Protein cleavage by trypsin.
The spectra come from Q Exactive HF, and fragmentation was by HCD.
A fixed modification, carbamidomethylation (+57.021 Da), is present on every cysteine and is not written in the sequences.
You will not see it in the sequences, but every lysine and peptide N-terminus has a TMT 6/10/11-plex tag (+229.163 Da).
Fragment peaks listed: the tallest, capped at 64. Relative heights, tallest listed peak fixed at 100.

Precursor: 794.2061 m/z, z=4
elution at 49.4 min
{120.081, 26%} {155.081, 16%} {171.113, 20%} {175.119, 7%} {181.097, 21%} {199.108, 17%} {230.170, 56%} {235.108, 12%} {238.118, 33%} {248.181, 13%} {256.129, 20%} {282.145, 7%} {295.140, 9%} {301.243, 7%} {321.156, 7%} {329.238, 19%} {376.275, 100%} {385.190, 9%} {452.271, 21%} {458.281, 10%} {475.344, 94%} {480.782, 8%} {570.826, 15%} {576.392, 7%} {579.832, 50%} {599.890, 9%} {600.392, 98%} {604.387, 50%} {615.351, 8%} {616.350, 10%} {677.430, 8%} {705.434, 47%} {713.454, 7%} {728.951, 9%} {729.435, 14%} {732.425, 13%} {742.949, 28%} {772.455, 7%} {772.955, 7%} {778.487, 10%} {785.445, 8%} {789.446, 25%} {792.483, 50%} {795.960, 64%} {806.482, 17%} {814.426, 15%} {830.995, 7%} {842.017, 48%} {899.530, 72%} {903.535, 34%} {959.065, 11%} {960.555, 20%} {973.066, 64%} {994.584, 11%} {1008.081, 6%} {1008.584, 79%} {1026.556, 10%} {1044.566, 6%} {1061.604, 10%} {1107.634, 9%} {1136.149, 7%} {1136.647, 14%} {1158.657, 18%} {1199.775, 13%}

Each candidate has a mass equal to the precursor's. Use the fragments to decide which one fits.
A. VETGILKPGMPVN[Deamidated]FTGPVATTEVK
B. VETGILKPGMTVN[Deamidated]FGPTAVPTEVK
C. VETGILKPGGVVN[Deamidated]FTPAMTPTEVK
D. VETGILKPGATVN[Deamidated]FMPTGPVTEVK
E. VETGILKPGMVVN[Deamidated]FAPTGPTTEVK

VETGILKPGMVVN[Deamidated]FAPTGPTTEVK, labeled E. Matched b and y ions: 13 for A, 12 for B, 14 for C, 11 for D and 28 for E.

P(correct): 98%
Identified fragments: immonium F at 120.081, int. PG at 155.081, int. GI at 171.113, int. PT-H2O at 181.097, int. PT at 199.108, cleaved tag at 230.170, int. PTG-H2O at 238.118, int. PTG at 256.129, a1 at 301.243, b1 at 329.238, y1 at 376.275, int. PGMV at 385.190, y6 2+ at 452.271, b2 at 458.281, y2 at 475.344, y7 2+ at 480.782, y9-H2O 2+ at 570.826, y9 2+ at 579.832, b7 2+ at 600.392, y3 at 604.387, y10 2+ at 615.351, b4 at 616.350, b9 2+ at 677.430, y4 at 705.434, b5 at 729.435, b10 2+ at 742.949, b11 2+ at 792.483, y5 at 806.482, b12 2+ at 842.017, b13 2+ at 899.530, y6 at 903.535, y7 at 960.555, b14 2+ at 973.066, b15 2+ at 1008.584, y8 at 1061.604, b17 2+ at 1107.634, b18 2+ at 1136.149, b18 2+ isotope at 1136.647, y9 at 1158.657, b7 at 1199.775